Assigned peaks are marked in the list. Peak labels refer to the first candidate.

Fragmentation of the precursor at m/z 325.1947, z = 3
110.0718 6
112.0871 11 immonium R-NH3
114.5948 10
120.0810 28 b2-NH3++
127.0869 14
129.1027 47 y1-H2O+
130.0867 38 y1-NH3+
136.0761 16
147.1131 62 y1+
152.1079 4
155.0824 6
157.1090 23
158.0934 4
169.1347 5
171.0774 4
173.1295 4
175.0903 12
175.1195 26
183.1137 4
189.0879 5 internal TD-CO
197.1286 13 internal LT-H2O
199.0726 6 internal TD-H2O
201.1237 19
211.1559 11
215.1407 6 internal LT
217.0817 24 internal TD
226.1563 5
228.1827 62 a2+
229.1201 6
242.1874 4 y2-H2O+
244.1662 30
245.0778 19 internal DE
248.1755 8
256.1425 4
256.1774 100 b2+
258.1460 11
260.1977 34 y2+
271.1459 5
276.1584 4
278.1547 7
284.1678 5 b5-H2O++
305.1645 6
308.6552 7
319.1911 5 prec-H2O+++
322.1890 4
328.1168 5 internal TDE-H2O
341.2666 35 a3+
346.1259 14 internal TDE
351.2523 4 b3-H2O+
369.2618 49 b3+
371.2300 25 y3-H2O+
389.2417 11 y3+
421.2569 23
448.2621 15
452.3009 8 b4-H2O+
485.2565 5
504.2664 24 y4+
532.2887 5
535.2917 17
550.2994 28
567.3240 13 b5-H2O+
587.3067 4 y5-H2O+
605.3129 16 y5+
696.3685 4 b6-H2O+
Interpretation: RVLTDELK
Conf.: 99%
Elemental formula: C42H76N12O14
Precursor error: +1.9 ppm
Backbone bonds with an ion: 6 of 7
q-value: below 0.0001
Source protein: Transforming growth factor-beta-induced protein ig-h3 (TGFBI, Q15582)
Order taken from the database: R1-V2

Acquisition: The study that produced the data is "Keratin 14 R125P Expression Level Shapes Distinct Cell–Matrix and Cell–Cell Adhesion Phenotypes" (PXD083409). The biological material was derived from Homo sapiens. Sample conditions: material: integrin adhesion complexes from keratinocytes; time: 72 h culture; extract: DTBP-crosslinked integrin adhesion complex isolation, in-gel trypsin digestion. The protein sample was treated with trypsin for digestion. Run on Q Exactive HF.